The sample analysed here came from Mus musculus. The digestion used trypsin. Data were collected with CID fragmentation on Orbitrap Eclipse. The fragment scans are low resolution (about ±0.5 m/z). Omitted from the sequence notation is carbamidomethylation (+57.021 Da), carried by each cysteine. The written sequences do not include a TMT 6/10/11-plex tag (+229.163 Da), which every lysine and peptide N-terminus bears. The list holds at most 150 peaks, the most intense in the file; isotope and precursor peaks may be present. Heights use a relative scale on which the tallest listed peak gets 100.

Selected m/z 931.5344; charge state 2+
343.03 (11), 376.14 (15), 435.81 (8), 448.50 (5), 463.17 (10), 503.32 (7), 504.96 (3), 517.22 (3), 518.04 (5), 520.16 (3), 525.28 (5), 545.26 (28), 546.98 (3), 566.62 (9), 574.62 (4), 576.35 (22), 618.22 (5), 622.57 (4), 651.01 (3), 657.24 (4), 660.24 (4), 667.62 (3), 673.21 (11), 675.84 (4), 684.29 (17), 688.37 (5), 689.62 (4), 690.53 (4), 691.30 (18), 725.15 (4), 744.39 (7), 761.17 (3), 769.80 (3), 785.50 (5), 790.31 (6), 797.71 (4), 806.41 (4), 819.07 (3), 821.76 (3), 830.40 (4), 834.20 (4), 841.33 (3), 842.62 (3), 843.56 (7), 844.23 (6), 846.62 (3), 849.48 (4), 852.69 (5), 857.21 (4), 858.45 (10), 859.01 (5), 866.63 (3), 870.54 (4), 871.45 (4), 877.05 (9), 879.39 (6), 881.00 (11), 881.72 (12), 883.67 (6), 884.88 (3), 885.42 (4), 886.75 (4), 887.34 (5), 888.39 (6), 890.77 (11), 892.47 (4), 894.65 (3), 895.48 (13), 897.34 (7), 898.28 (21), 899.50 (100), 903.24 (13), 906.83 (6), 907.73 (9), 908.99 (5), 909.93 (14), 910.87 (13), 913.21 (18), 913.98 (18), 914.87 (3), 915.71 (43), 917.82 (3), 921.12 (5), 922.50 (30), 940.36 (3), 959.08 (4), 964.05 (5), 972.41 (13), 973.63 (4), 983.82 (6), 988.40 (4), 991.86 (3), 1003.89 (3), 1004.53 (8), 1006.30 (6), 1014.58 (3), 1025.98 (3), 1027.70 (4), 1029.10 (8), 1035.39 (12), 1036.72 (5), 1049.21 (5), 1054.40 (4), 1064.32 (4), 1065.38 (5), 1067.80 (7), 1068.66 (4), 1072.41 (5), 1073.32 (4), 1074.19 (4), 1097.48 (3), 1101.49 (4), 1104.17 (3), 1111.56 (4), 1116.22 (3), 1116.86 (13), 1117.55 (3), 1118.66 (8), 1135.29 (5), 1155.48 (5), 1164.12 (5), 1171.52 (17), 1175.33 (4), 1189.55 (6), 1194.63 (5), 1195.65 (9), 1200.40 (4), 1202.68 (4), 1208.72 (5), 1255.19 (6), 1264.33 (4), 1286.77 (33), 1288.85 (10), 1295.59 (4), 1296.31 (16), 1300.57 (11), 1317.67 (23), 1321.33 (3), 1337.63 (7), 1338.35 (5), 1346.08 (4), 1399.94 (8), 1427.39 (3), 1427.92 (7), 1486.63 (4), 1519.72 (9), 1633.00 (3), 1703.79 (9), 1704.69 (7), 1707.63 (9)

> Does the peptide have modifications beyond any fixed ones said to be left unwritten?
No reportable modification.

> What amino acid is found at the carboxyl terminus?
Lysine, symbol K.

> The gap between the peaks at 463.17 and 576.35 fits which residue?
The observed gap, 113.18, agrees with the residue mass of leucine or isoleucine (L/I), 113.08.

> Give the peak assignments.
376.14,y1
463.17,y2
576.35,y3
691.30,y4
790.31,y5
903.24,y6
1004.53,y7
1118.66,y8
1189.55,y9
1317.67,y10
1519.72,y12
343.03,b1
545.26,b3
673.21,b4
744.39,b5
858.45,b6
1072.41,b8
1171.52,b9
1286.77,b10
1486.63,b12
885.42,y6-18
1101.49,y8-17
1300.57,y10-17
841.33,b6-17
1054.40,b8-18
517.22,a3
922.50,p-18^2

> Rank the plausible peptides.
1. LSDQANTLVDLSK	firm, 99%

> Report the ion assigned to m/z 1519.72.
The ion observed at m/z 1519.72 is y12. It represents the last 12 residues (SDQANTLVDLSK), charge 1+.